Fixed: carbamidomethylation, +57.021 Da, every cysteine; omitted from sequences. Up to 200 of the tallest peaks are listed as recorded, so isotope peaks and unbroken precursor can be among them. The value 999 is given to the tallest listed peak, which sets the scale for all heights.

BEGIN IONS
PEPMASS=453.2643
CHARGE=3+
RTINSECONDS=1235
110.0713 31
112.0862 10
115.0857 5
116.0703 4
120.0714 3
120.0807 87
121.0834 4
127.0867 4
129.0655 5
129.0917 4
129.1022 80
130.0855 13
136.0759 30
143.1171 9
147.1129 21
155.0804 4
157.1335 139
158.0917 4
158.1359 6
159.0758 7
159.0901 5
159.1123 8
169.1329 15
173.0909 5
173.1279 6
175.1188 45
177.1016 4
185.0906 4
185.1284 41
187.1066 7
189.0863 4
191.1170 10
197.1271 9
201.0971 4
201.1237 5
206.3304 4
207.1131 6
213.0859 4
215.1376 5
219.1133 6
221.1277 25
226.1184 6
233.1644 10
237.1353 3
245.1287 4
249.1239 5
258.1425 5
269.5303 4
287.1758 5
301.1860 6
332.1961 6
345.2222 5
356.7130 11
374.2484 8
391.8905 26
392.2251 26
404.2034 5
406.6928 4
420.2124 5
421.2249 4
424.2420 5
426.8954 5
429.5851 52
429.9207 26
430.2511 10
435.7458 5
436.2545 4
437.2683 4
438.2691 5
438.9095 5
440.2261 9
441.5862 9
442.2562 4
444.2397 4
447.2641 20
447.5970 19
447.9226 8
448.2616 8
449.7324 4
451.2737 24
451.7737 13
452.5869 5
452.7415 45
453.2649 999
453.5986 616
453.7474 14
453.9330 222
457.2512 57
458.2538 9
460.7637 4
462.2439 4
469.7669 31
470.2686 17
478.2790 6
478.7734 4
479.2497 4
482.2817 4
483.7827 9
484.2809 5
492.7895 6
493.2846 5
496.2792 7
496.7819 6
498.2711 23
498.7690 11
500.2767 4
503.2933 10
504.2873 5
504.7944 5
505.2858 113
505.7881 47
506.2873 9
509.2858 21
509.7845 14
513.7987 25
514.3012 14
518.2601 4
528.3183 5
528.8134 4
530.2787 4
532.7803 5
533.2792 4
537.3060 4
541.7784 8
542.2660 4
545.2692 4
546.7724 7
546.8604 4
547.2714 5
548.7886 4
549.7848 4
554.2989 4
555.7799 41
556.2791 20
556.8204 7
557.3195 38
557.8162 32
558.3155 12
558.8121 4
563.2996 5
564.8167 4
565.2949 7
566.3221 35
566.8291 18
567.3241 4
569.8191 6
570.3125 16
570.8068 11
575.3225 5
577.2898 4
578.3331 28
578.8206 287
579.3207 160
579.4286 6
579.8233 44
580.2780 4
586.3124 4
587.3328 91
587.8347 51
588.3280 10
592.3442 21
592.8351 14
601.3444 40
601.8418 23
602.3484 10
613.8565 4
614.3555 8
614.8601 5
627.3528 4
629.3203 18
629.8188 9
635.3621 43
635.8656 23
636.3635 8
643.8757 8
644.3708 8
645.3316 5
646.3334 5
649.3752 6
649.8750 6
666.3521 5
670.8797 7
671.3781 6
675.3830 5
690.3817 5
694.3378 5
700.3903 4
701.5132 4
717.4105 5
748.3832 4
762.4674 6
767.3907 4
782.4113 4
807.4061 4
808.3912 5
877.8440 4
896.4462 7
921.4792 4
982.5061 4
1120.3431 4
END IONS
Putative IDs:
1. ALFASRVRPGQR (firm)
Modifications: none
Molecular formula: C59H100N22O15
Monoisotopic mass: 1356.7739 Da
Precursor error: -2.0 ppm
Backbone bonds with an ion: 7 of 11
Observed mass: 1356.771 Da
Residues the ladder does not order: S5-R6, V7-R8, P9-Q11
Fragment annotation: R-NH3 immonium at 112.0862, F immonium at 120.0807, F immonium M+1 at 121.0834, internal PG-CO at 127.0867, internal PG at 155.0804, a2 at 157.1335, y1-NH3 at 158.0917, a2 M+1 at 158.1359, internal AS at 159.0758, y1 at 175.1188, b2 at 185.1284, internal FA-CO at 191.1170, internal FA at 219.1133, b3 at 332.1961, y6^2 at 356.7130, y10^3 at 391.8905, y10^3 M+1 at 392.2251, y11^3 at 429.5851, y11^3 M+1 at 429.9207, y11^3 M+2 at 430.2511, y4-NH3 at 440.2261, parent-H2O^3 at 447.2641, parent-H2O^3 M+1 at 447.5970, b8^2 at 451.2737, b8^2 M+1 at 451.7737, parent^3 at 453.2649, parent^3 M+1 at 453.5986, parent^3 M+2 at 453.9330, y4 at 457.2512, y4 M+1 at 458.2538, internal FASR at 462.2439, y8-NH3^2 at 469.7669, y8-NH3^2 M+1 at 470.2686, y8^2 at 478.2790, y9-H2O^2 at 504.7944, y9-NH3^2 at 505.2858, y9-NH3^2 M+1 at 505.7881, y9-NH3^2 M+2 at 506.2873, y9^2 at 513.7987, y9^2 M+1 at 514.3012, y10-H2O^2 at 578.3331, y10-NH3^2 at 578.8206, y10-NH3^2 M+1 at 579.3207, y10-NH3^2 M+2 at 579.8233, y10^2 at 587.3328, y10^2 M+1 at 587.8347, y11-NH3^2 at 635.3621, y11-NH3^2 M+1 at 635.8656, y11-NH3^2 M+2 at 636.3635, y11^2 at 643.8757

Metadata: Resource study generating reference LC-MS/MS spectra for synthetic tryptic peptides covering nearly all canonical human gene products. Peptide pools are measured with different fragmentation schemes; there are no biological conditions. The sample: run type: standard. The fragmentation method was HCD. Origin: chemical peptide synthesis.